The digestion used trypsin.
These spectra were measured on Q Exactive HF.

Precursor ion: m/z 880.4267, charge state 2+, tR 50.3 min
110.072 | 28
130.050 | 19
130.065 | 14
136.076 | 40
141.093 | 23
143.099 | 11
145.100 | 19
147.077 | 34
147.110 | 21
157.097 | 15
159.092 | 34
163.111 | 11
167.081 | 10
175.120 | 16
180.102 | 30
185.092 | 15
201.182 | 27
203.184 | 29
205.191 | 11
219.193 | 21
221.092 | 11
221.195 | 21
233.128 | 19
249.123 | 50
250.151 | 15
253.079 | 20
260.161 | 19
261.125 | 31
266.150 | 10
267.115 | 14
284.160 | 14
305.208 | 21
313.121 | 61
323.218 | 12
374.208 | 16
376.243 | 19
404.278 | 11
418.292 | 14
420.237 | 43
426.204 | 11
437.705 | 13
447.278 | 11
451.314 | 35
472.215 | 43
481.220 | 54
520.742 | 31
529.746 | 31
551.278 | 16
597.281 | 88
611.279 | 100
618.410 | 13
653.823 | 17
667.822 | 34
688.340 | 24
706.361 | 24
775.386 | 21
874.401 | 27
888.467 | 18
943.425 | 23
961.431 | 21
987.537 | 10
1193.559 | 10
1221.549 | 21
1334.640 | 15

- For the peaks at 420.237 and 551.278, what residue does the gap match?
  The gap is 131.041, which matches methionine (M), residue mass 131.040.

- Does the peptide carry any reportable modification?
  Yes. Modification entry: an iTRAQ 8-plex tag on the N-terminus and oxidation on M11.

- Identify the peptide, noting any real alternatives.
  [iTRAQ8plex]-DMHGESPYLIM[Oxidation]F
Conf.: 99%

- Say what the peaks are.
  110.07 = imm. H | 136.08 = imm. Y | 249.12 = y2-CH4SO | 313.12 = y2 | 374.21 = int(PYL) | 420.24 = b1 | 426.20 = y3 | 472.22 = b6-H2O++ | 481.22 = b6++ | 520.74 = b7-H2O++ | 529.75 = b7++ | 551.28 = b2 | 611.28 = b8++ | 667.82 = b9++ | 688.34 = b3 | 874.40 = b5 | 943.43 = b6-H2O | 961.43 = b6 | 1193.56 = a8 | 1221.55 = b8 | 1334.64 = b9

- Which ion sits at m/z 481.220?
  At m/z 481.220: b6++, corresponding to the first 6 residues (DMHGES), charge 2+.